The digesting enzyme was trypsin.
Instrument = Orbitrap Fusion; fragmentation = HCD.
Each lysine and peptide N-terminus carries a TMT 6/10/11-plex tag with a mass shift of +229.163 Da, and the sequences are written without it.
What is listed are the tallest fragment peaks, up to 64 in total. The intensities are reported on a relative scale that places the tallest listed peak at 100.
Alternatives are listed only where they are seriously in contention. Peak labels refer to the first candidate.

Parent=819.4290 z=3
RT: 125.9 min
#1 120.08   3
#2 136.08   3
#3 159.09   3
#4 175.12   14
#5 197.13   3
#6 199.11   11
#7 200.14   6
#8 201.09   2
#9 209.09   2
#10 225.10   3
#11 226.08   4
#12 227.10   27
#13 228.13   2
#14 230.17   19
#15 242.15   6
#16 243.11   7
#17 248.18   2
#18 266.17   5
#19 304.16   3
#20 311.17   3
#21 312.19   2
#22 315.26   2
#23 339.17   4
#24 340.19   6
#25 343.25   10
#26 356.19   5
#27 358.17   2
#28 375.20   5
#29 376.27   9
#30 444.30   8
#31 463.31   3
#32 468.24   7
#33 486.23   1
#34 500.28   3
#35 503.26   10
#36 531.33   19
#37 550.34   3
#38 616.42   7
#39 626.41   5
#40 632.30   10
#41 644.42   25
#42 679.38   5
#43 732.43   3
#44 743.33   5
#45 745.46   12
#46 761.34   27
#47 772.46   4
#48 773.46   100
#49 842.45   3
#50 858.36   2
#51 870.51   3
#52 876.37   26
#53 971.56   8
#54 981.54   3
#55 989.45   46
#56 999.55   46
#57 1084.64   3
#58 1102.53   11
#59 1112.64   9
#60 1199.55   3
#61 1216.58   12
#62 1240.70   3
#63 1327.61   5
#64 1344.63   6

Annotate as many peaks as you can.
175.12 = y1 +R; 304.16 = y2 +E; 375.20 = y3 +A; 503.26 = y4 +Q; 632.30 = y5 +E; 761.34 = y6 +E; 876.37 = y7 +D; 989.45 = y8 +L; 1102.53 = y9 +I; 1216.58 = y10 +N; 1344.63 = y11 +Q; 343.25 = b1 +L; 444.30 = b2 +T; 531.33 = b3 +S; 644.42 = b4 +L; 773.46 = b5 +E; 870.51 = b6 +P; 999.55 = b7 +E; 1112.64 = b8 +I; 1240.70 = b9 +Q; 358.17 = y3-NH3; 486.23 = y4-NH3; 743.33 = y6-H2O; 858.36 = y7-H2O; 1199.55 = y10-NH3; 1327.61 = y11-NH3; 626.41 = b4-H2O; 981.54 = b7-H2O; 315.26 = a1; 616.42 = a4; 745.46 = a5; 971.56 = a7; 1084.64 = a8; 199.11 = int EP-CO; 200.14 = int NI-CO; 201.09 = int AE; 209.09 = int EP-H2O; 227.10 = int EP; 228.13 = int NI; 242.15 = int IQ; 243.11 = int QN; 340.19 = int LEP; 356.19 = int IQN; 468.24 = int PEIQ; 230.17 = cleaved tag

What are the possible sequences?
1. LTSLEPEIQNILDEEQAER, 99%

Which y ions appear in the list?
y1, y2, y3, y4, y5, y6, y7, y8, y9, y10 and y11.